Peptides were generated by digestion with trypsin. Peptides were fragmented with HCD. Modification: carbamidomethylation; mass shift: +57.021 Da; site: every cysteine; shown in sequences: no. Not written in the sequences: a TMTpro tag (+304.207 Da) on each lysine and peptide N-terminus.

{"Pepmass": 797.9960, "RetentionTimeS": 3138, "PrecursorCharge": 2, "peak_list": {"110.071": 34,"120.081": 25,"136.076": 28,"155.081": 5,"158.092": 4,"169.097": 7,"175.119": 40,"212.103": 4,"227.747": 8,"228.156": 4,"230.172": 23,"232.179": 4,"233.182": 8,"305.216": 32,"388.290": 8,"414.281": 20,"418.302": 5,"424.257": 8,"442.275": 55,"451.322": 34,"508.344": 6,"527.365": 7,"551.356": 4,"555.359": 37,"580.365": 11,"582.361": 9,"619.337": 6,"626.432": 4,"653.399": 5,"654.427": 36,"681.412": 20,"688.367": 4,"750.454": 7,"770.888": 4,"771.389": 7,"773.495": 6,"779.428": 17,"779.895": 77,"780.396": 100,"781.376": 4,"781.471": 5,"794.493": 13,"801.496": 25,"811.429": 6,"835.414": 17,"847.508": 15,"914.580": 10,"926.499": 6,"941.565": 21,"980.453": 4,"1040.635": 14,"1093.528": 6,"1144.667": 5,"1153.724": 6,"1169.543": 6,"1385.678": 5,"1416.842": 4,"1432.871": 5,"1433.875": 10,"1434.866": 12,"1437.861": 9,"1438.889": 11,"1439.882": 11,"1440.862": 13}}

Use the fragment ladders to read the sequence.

The precursor ion at m/z 797.9960 carries charge 2+, so its neutral mass is 1593.977 Da.

y-ion series, C-terminus onward, starting at 19.018 (water plus a proton):
y1 451.322: +432.304 = K(+304.21)
y2 580.365: +129.043 = E
y3 681.412: +101.047 = T
y4 794.493: +113.081 = L/I
y5 941.565: +147.072 = F
y6 1040.635: +99.070 = V
y7 1153.724: +113.089 = L/I
From the final y ion to the full peptide (MH+): 441.26 = H with the terminal +304.21

b ladder from the N-terminus, baseline proton = 1.007:
b1 442.275: +441.268 = H with the terminal +304.21
b2 555.359: +113.084 = L/I
b3 654.427: +99.068 = V
b4 801.496: +147.069 = F
b5 914.580: +113.084 = L/I
b7 1144.667: +230.087 = a gap that could be E + T
End of the b ladder to MH+ - H2O: 432.31 = K(+304.21)

The match is HIVFLTEK (calculated mass 1593.974 Da). The mass differences alone cannot distinguish L from I.

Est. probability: 0.99
Labelled peaks: y1 (451.322); y2 (580.365); y3 (681.412); y4 (794.493); y5 (941.565); y6 (1040.635); y7 (1153.724); b1 (442.275); b2 (555.359); b3 (654.427); b4 (801.496); b5 (914.580); b7 (1144.667); a1 (414.281); a2 (527.365); a3 (626.432); imm H (110.071); imm F (120.081); cleaved tag (305.216)